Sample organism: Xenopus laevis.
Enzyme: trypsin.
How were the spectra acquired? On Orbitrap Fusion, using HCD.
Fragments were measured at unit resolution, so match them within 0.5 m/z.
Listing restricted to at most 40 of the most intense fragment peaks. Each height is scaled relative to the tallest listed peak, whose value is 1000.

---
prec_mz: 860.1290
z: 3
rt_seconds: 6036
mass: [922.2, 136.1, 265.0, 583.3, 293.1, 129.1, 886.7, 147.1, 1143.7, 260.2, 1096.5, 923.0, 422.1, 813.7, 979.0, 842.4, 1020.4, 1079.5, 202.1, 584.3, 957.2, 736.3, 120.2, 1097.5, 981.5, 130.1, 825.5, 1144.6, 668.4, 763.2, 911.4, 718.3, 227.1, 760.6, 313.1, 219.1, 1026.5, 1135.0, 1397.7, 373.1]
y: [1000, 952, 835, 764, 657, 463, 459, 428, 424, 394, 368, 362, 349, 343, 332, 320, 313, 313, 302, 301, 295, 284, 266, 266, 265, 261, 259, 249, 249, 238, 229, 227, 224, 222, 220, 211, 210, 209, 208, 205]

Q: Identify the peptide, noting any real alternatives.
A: YEESNIAFVENSVANSKLPLILK (confidence 0.99)

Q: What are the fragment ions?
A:
m/z 120.2: F immonium
m/z 129.1: y1-H2O
m/z 136.1: Y immonium
m/z 147.1: y1
m/z 260.2: y2
m/z 265.0: a2
m/z 293.1: b2
m/z 373.1: y3
m/z 422.1: b3
m/z 583.3: y5
m/z 584.3: y5 M+1
m/z 718.3: b6-H2O
m/z 736.3: b6
m/z 763.2: y21+++ or y14++
m/z 825.5: b15-H2O++
m/z 886.7: y16++
m/z 922.2: y17++
m/z 979.0: y18++
m/z 1026.5: y19-H2O++
m/z 1079.5: y20++
m/z 1096.5: y10
m/z 1097.5: y10 M+1
m/z 1135.0: y21-NH3++ or y21-H2O++
m/z 1143.7: y21++

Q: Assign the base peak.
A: Peak m/z 922.2 -> y17++: the last 17 residues (AFVENSVANSKLPLILK), charge 2+.

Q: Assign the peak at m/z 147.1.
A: m/z 147.1: y1, the last residue (K), charge 1+.

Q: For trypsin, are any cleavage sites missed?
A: 1 left uncut: after K17.